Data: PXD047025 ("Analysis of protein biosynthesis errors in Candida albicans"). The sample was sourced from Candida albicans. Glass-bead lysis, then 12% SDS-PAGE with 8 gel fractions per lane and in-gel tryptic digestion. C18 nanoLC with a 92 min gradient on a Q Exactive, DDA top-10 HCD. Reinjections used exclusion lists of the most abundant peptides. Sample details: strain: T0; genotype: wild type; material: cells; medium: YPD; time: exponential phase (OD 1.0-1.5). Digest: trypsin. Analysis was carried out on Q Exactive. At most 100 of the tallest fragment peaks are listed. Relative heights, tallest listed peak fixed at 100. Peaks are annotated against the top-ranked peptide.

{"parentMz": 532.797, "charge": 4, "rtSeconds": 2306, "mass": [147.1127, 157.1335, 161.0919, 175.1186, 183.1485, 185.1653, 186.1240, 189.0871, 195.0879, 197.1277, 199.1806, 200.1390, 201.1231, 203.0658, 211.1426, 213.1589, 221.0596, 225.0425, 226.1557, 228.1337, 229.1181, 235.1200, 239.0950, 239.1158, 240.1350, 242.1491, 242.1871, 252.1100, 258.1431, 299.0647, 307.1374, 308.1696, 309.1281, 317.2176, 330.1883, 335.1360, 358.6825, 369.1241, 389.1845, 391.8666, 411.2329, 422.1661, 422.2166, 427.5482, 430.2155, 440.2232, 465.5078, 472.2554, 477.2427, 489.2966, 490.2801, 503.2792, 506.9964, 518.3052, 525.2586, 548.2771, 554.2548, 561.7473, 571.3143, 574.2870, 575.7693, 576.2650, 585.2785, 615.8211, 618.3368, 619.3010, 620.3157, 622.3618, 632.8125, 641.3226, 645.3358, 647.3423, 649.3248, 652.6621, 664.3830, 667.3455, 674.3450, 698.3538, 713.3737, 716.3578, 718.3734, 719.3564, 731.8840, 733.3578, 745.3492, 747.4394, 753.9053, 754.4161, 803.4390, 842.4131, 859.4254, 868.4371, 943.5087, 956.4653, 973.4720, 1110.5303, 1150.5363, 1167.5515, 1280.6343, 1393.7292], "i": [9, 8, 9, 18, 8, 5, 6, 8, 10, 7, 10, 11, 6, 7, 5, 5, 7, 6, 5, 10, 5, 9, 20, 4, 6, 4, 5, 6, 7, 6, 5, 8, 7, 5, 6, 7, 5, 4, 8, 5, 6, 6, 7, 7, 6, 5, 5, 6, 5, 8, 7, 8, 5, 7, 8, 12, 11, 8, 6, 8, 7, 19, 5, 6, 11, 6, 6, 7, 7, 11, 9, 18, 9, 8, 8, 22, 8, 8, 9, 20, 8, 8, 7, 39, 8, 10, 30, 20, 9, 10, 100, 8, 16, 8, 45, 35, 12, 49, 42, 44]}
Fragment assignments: 733.3578 (y5); 175.1186 (y1); 943.5087 (y7); 548.2771 (b5); 618.3368 (y4); 235.1200 (b2); 664.3830 (y17+++); 489.2966 (y3); 472.2554 (y7++); 330.1883 (b3-H2O); 477.2427 (b4)
Likeliest peptide: HPLEALGKPKNPLDEWKR
Reliability: fairly high, 90%
PTMs: none; Explained intensity: 12%; Backbone bonds with an ion: 9 of 17; Order not shown by the fragments: L3-E4, L6-N11, P12-L13, W16-K17
Looks chimeric with: TSGNYVIIIGHNPDENKTR/4 at m/z 532.77, with 189.0871 (b2); 518.3052 (y4); 859.4254 (y7); 973.4720 (y8); 1110.5303 (y9); 1167.5515 (y10); 1280.6343 (y11); 1393.7292 (y12)